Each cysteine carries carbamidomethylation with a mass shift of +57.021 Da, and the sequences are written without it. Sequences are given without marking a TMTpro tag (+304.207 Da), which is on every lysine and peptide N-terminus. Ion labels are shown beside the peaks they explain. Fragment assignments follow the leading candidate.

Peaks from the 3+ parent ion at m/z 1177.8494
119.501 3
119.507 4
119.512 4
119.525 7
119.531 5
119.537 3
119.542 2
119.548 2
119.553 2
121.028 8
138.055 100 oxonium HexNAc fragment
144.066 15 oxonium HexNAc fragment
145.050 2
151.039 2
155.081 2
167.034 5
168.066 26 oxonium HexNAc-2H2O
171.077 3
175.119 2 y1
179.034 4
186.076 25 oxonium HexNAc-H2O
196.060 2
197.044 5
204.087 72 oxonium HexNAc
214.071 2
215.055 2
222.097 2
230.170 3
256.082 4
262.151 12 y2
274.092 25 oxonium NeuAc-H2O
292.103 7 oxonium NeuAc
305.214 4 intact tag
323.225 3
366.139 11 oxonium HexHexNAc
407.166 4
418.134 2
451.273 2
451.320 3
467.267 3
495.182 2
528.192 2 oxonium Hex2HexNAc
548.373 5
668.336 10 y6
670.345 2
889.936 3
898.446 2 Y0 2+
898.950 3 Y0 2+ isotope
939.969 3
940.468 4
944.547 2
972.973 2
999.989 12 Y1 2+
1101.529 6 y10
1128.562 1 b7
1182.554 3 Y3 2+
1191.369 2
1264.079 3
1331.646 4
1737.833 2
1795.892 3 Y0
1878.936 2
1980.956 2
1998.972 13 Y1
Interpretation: FENQTGFPPPDSR with an N-glycan of about 1736 Da, composition not settled
Assignment confidence: 0.90
Neutral mass: 3530.526 Da

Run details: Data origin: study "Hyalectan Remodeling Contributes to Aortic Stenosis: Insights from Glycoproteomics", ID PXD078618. The biological source of the sample is Homo sapiens. Guanidine HCl extracts of valve leaflets; reduction, alkylation, trypsin/LysC digestion, C18 cleanup, TMTpro 16plex labelling, HILIC-Z glycopeptide enrichment into 16 fractions; nanoLC C18 on Orbitrap Ascend with HCD-alt-EThcD. Experimental condition: material: aortic valve leaflet; extract: guanidine HCl extract, glycopeptide enriched (HILIC-Z); multiplexed groups: control valve, noncalcified and calcified regions of diseased valve, pooled reference. The protein sample was treated with trypsin for digestion. Run on Orbitrap Ascend, fragmented with HCD.